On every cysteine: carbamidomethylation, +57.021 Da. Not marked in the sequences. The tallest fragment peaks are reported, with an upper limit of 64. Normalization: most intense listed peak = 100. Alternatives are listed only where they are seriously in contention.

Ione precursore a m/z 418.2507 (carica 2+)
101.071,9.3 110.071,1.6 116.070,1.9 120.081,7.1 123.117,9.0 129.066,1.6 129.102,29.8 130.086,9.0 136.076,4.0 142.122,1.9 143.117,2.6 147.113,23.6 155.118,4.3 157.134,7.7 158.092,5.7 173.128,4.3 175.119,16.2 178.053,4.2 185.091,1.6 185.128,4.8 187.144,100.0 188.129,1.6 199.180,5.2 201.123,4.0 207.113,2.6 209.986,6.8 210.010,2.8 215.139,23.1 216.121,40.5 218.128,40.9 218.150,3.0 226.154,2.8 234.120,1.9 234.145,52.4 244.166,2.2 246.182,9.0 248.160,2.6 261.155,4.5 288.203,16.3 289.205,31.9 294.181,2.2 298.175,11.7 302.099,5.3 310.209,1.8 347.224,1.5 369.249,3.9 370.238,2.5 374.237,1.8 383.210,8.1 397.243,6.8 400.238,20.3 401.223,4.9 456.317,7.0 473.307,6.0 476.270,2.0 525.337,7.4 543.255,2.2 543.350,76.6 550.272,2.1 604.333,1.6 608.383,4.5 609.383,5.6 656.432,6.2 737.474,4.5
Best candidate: FLLDLSK
Match probability: 0.90
Modified residues: none
Chemical formula: C40H66N8O11
Calculated monoisotopic mass: 834.4851 Da
Precursor mass error: +2.1 ppm
Intensity explained: 19%
Protein's organism: Saccharomyces cerevisiae
Ion assignments:
m/z 147.113: y1 +K
m/z 234.145: y2 +S
m/z 347.224: y3 +L
m/z 261.155: b2 +FL
m/z 374.237: b3 +L
m/z 129.102: y1-H2O
m/z 130.086: y1-NH3
m/z 120.081: Imm-F

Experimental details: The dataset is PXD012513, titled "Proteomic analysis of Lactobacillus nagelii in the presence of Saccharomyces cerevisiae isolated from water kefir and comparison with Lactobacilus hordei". Recorded for this sample: organism: Liquorilactobacillus hordei; strain: TMW 1.1822; material: whole culture cells; treatment: none (single culture); time: 10 hour; medium: water kefir medium. enzyme=trypsin. How were the spectra acquired? On Q Exactive HF, using HCD.